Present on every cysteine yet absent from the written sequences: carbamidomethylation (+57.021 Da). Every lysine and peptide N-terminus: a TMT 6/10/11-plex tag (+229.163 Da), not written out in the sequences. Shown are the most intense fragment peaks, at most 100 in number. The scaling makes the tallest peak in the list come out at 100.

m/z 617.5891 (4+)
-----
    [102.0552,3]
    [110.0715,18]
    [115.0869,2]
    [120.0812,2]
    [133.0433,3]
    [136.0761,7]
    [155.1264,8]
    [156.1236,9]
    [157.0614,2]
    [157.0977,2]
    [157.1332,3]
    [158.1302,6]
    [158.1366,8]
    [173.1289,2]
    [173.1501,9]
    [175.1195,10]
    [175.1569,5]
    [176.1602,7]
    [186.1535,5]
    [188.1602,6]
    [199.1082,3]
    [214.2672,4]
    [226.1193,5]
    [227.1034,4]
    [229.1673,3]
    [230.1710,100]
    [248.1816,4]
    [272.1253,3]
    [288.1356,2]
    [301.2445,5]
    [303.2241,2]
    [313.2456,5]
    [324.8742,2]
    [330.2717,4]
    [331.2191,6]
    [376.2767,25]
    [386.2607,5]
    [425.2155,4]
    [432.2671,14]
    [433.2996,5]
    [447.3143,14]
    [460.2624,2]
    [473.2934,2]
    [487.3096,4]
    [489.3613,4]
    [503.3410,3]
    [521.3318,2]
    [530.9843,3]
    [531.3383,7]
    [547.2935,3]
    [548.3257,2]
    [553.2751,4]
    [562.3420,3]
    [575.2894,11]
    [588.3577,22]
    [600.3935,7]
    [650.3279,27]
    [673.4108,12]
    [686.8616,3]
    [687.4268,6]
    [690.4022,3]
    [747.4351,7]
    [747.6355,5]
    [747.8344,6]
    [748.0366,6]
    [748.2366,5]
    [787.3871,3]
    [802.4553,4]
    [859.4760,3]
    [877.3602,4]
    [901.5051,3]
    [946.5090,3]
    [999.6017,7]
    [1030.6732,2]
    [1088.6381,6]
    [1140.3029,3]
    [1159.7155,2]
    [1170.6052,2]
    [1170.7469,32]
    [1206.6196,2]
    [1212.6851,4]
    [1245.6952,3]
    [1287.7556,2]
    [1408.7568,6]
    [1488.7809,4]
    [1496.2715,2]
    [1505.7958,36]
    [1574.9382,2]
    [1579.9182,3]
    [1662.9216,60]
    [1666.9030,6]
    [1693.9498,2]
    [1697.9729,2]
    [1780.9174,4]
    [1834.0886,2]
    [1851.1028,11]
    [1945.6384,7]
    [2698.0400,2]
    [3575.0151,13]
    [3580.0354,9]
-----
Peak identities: 175.1195 y1+ +R | 425.2155 y3+ +YS | 553.2751 y4+ +Q | 650.3279 y5+ +P | 787.3871 y6+ +H | 1245.6952 y8+ +KT | 1408.7568 y9+ +Y | 1780.9174 y13+ | 331.2191 b1+ +T | 432.2671 b2+ +T | 531.3383 b3+ +V | 588.3577 b4+ +G | 687.4268 b5+ +V | 802.4553 b6+ +D | 859.4760 b7+ +G | 946.5090 b8+ +S | 1579.9182 b11+ +LYK | 303.2241 a1+ | 503.3410 a3+ | 272.1253 int. GVD | 110.0715 imm. H | 136.0761 imm. Y | 230.1710 tag ion
Peptide matches:
1) TTVGVDGSLYKTHPQYSR: 0.99
Mods: only the fixed ones | Monoisotopic mass: 2466.3273 Da | Precursor error: +0.0 ppm | Bonds covered: 16 of 17 | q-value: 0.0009 | Source protein: Hexokinase-1 (HK1, P19367) | Protein positions: 408-425 | Species: Homo sapiens | Observed mass: 2466.327 Da

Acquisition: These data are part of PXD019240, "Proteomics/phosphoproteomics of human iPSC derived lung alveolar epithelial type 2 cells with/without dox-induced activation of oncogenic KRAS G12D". The analysed material came from Homo sapiens. Recorded for this sample: strain: iPSC line with NKX2-1 GFP and SFTPC tdTomato reporters; material: iPSC-derived alveolar epithelial type 2 cells; genotype: doxycycline-inducible KRAS G12D in AAVS1; extract: whole proteome; tmt mix: doxycycline vs vehicle. The protease here was trypsin. The experiment used Q Exactive HF-X as its mass spectrometer. The software merged each recognised isotope cluster into one peak at charge 1.